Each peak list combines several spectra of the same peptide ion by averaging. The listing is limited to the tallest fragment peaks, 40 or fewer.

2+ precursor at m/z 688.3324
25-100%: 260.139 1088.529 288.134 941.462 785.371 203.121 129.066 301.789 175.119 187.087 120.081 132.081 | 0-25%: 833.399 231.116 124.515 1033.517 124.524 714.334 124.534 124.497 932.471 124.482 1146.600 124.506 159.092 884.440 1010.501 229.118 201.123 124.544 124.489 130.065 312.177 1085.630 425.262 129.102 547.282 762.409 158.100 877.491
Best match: TWFGVAC[Carbamidomethyl]ELHR
How sure: very high
Runners-up: none
PTMs: carbamidomethylation on C7
Elemental formula: C62H90N18O16S
Calculated monoisotopic mass: 1374.6503 Da
Share of listed intensity explained: 52%
Bond coverage: 8 of 10
Source protein: Probable hydrolase YcaC (ycaC, P21367)
Position in protein: 164-174
Residues the ladder does not order: T1-W2, C7-E8
Labelled peaks: 260.139 a2, 1088.529 y9, 288.134 b2, 941.462 y8, 785.371 y6, 175.119 y1, 120.081 imm F, 714.334 y5, 159.092 imm W, 884.440 y7, 312.177 y2, 425.262 y3

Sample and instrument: In terms of species, the sample is from Escherichia coli. Fragmentation used: HCD.